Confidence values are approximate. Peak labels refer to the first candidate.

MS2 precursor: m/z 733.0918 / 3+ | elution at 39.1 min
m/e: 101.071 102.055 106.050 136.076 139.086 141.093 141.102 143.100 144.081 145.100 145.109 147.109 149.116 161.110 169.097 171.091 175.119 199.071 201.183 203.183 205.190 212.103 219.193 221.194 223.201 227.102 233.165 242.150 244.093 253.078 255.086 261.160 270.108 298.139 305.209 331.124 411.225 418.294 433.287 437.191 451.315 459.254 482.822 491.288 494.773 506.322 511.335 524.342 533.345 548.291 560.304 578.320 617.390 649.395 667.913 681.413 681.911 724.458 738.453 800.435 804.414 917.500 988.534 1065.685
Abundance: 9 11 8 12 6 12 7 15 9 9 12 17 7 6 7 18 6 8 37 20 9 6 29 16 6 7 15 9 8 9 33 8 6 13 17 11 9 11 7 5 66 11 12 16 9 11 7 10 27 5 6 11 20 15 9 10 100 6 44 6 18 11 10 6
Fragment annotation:
- imm Q, 101.071
- imm E, 102.055
- y1, 106.050
- int(PAE), 298.139
- intact tag, 305.209
- y3-H2O, 331.124
- int(PAEL), 411.225
- b3 2+, 433.287
- b4 2+, 482.822
- b5-H2O 2+, 524.342
- b5 2+, 533.345
- b7 2+, 617.390
- b8 2+, 681.911
- b9 2+, 738.453
- b5, 1065.685
Peptide matches:
  [+304.2054]-K[+304.2054]GAVTPAELIFLQDS | 99%
Modified residues: an iTRAQ 8-plex tag on the N-terminus and an iTRAQ 8-plex tag on K1 | Elemental formula: C86[13C]14H165N23[15N]2O29 | Share of listed intensity explained: 33% | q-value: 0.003 | Species: Microcystis aeruginosa | Peptide ends: one end was not made by the enzyme

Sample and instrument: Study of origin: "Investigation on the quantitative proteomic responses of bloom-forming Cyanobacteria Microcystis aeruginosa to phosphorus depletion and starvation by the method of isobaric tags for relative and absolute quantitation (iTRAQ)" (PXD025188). organism=Microcystis aeruginosa. Recorded for this sample: strain: FACHB-905; material: cells; medium: BG-11 with varied phosphorus; time: 7 days; mixed conditions: phosphorus 5.4 mg/L (2 replicates), 0.054 mg/L (3 replicates), 0 mg/L (3 replicates); fraction: SCX fraction 5. Digested with trypsin. The spectra come from Q Exactive HF, and fragmentation was by HCD.